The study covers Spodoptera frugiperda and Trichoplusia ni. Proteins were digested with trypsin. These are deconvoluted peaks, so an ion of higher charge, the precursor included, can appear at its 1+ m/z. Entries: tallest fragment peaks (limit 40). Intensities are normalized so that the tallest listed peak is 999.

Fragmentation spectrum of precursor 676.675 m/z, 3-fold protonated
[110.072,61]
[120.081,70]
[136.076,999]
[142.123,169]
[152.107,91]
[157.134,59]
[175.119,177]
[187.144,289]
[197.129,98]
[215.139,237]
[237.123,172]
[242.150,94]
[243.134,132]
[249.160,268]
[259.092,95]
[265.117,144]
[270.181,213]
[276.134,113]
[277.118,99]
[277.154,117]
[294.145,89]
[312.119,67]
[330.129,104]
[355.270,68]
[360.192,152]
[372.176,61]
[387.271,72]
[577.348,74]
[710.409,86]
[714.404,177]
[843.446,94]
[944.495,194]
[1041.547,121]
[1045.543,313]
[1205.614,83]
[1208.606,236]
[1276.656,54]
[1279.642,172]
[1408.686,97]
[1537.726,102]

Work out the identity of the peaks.
immonium H 110.07; immonium Y 136.08; y1+ 175.12; a2+ 187.14; b2-H2O+ 197.13; b2+ 215.14; int TY-CO 237.12; int LE 243.13; int YL-CO 249.16; int EE 259.09; int TY 265.12; int YL 277.15; int EEA-H2O 312.12; int EEA 330.13; b3-H2O+ 360.19; int LEE 372.18; y3+ 387.27; y4+ 577.35; y5+ 714.40; y6+ 843.45; y7+ 944.50; y8+ 1045.54; y9+ 1208.61; y10+ 1279.64; y11+ 1408.69; y12+ 1537.73

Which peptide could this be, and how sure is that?
LTYLEEAYTTEHW(kyn)LVR (0.90)

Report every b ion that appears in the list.
b2.

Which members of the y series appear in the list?
y1, y3, y4, y5, y6, y7, y8, y9, y10, y11 and y12.